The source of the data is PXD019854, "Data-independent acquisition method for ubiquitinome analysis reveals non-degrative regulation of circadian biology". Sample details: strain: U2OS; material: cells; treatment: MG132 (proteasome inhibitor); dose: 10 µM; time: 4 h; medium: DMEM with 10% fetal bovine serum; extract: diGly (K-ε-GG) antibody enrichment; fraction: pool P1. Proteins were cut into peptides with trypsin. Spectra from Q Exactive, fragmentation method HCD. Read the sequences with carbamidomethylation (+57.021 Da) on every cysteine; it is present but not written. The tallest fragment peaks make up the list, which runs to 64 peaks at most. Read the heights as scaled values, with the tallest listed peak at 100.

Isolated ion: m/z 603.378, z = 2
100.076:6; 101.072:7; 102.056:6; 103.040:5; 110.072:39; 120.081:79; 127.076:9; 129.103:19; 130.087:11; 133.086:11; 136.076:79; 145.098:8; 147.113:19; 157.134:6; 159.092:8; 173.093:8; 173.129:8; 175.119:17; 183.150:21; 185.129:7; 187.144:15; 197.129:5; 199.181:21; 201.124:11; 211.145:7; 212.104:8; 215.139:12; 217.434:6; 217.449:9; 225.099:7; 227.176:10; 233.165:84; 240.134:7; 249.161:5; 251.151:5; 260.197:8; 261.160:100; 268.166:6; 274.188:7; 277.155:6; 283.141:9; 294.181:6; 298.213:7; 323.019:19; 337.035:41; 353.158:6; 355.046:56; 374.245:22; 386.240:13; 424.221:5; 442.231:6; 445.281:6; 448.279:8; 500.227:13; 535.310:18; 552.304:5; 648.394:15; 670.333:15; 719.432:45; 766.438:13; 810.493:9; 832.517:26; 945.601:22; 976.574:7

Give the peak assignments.
y1 = 147.11 | y2 = 260.20 | y4 = 448.28 | y5 = 535.31 | y6 = 648.39 | y7 = 719.43 | y8 = 832.52 | y9 = 945.60 | b2 = 261.16 | b3 = 374.25 | y1-H2O = 129.10 | y1-NH3 = 130.09 | a2 = 233.17 | int(IA-CO) = 157.13 | int(IS-CO) = 173.13 | int(IA) = 185.13 | int(TL-CO) = 187.14 | int(TL-H2O) = 197.13 | int(LI-CO) = 199.18 | int(IS) = 201.12 | int(TL) = 215.14 | int(LI) = 227.18 | int(LIA) = 298.21 | int(FLIA) = 445.28 | imm(F) = 120.08

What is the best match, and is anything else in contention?
#1 LFLIAISSTLK | 0.99
Another precursor seems to contribute: HSQFIGYPITLYLEK/3 at m/z 603.66, with b2 = 225.10 | b3 = 353.16 | b4 = 500.23 | y4 = 552.30 | b6 = 670.33 | y6 = 766.44 | y8 = 976.57